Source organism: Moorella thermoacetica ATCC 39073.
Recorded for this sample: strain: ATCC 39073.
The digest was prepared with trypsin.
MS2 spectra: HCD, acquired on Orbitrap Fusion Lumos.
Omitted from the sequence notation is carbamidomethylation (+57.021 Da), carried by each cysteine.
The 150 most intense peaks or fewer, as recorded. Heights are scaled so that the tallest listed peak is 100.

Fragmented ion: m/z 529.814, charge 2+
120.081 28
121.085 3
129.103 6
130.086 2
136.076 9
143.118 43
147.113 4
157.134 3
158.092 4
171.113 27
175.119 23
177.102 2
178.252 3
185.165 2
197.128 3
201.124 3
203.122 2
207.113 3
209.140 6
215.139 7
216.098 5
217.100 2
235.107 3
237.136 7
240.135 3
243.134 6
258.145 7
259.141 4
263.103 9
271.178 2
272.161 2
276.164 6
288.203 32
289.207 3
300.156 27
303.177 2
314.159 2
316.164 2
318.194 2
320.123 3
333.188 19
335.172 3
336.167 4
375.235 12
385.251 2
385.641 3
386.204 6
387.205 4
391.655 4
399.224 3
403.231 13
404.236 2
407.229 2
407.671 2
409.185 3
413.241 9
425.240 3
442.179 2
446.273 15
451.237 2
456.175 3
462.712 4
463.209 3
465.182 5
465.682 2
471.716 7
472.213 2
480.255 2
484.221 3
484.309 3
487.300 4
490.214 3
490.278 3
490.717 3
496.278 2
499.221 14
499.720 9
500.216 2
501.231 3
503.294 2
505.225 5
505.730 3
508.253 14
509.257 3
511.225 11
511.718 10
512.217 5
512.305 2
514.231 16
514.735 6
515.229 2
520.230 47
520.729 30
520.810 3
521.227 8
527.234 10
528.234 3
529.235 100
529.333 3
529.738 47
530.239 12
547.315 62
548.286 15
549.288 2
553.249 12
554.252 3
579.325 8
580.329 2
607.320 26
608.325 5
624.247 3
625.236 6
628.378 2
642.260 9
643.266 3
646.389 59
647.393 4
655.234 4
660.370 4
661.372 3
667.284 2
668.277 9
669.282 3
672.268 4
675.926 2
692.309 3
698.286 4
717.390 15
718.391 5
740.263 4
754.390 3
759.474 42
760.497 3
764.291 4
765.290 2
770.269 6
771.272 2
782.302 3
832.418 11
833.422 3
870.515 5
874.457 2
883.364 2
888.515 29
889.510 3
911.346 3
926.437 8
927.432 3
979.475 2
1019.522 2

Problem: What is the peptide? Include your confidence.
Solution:
1. GLELVTLGTR, probability 0.99

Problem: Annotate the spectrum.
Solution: 143.118 -> a2, 158.092 -> y1-NH3, 171.113 -> b2, 175.119 -> y1, 197.128 -> int TL-H2O, 201.124 -> int VT, 215.139 -> int TL, 243.134 -> int LE, 259.141 -> y2-NH3, 272.161 -> a3, 276.164 -> y2, 300.156 -> b3, 316.164 -> y3-NH3, 333.188 -> y3, 413.241 -> b4, 446.273 -> y4, 512.305 -> b5, 520.810 -> precursor-H2O^2, 547.315 -> y5, 628.378 -> y6-H2O, 646.389 -> y6, 647.393 -> y6 13C, 759.474 -> y7, 888.515 -> y8

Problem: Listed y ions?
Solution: y1, y2, y3, y4, y5, y6, y7 and y8.

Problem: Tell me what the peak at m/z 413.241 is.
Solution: m/z 413.241 represents b4, namely the first 4 residues (GLEL), charge 1+.

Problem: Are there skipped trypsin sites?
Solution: No missed sites.

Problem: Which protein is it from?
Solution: Branched-chain-amino-acid aminotransferase (ilvE, Q2RG92), residues 130 to 139 (shared; other genes: 2).